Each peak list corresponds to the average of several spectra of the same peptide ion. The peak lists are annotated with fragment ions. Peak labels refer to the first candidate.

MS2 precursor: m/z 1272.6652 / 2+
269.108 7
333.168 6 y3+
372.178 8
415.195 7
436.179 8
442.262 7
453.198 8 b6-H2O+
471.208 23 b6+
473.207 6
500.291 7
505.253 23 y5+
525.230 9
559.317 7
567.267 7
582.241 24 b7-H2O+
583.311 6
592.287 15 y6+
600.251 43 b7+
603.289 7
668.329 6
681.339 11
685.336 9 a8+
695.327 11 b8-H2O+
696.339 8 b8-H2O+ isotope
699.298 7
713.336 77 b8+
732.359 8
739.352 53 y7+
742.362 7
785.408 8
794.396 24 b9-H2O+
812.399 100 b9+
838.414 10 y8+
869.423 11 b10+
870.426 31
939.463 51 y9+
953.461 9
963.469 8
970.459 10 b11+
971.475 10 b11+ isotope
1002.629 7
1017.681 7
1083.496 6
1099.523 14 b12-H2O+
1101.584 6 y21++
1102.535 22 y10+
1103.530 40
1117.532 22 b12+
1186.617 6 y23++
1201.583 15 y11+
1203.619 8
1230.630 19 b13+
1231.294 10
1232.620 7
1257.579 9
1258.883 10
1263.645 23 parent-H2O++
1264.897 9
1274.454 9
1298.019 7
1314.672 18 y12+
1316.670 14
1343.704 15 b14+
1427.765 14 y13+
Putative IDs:
#1 GDGLGAEIVGTFILVYTVFSATDAK	99%
Elemental formula: C117H182N26O37 | Calculated monoisotopic mass: 2543.3159 Da | Share of listed intensity explained: 68% | Stretches of unproven order: G1-D2, G3-L4, G5-A6, A21-T22, D23-K25

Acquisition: Sample origin: Zea mays. Precursors were fragmented using CID.